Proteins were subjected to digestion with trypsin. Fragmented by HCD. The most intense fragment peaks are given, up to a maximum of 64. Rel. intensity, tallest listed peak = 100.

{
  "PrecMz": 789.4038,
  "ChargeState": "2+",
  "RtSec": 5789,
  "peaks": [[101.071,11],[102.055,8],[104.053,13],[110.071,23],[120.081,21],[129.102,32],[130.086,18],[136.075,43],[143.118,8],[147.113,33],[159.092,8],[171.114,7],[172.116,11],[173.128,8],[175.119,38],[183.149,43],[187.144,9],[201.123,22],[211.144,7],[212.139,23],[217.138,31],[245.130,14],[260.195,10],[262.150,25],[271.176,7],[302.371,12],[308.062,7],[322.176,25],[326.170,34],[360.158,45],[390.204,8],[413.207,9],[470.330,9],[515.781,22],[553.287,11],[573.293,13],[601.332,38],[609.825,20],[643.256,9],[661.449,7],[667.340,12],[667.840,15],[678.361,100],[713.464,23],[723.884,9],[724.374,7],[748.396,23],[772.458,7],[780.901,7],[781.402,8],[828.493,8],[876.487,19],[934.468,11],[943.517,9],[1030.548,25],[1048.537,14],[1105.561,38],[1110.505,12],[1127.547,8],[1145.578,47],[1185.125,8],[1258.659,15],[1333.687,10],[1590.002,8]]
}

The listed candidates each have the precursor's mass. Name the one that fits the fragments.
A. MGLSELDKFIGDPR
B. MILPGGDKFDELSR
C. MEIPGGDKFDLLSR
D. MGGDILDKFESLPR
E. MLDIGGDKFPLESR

MLDIGGDKFPLESR, labeled E. Matched b and y ions stand at 2 for A, 6 for B, 3 for C, 5 for D and 14 for E.

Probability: 0.99
Fragment annotation: 175.119 (y1), 262.150 (y2), 601.332 (y5), 748.396 (y6), 876.487 (y7), 1048.537 (y9), 1105.561 (y10), 553.287 (y10++), 609.825 (y11++), 1333.687 (y12), 667.340 (y12++), 723.884 (y13++), 245.130 (b2), 360.158 (b3), 217.138 (a2), 102.055 (Imm-E), 104.053 (Imm-M), 120.081 (Imm-F), 667.840 (y12++ M+1), 724.374 (y13++ M+1)